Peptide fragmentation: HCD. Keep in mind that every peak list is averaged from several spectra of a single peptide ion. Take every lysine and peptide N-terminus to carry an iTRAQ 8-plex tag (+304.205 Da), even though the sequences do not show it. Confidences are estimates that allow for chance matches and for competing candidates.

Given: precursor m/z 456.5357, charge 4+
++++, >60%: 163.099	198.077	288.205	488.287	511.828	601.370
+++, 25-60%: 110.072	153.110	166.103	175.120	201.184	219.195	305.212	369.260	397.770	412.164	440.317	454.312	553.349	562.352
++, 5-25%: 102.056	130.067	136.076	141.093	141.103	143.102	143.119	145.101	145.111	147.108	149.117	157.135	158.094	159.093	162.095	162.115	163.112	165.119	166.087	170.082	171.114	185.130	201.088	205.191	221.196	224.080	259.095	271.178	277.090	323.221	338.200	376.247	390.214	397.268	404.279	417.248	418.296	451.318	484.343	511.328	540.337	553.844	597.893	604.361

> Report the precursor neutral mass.
In daltons, 1822.114, from (m/z − 1.00728) × 4.

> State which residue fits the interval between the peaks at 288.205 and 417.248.
The gap amounts to 129.043; the matching residue is glutamate (E) at residue mass 129.043.

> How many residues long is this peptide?
Length: 11 residues.

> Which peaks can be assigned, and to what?
* 175.12 = y_1 +R
* 288.21 = y_2 +L
* 417.25 = y_3 +E
* 488.29 = y_4 +A
* 601.37 = y_5 +L
* 369.26 = b_1(2+) +K
* 397.77 = b_2(2+) +G
* 454.31 = b_3(2+) +I
* 511.83 = b_4(2+) +D
* 562.35 = b_5(2+) +T
* 158.09 = y_1-NH3
* 271.18 = y_2-NH3
* 553.35 = b_5-H2O(2+)
* 553.84 = b_5-NH3(2+)
* 102.06 = Imm-E
* 305.21 = whole tag

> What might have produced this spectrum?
{"KGIDTVLAELR": "99%"}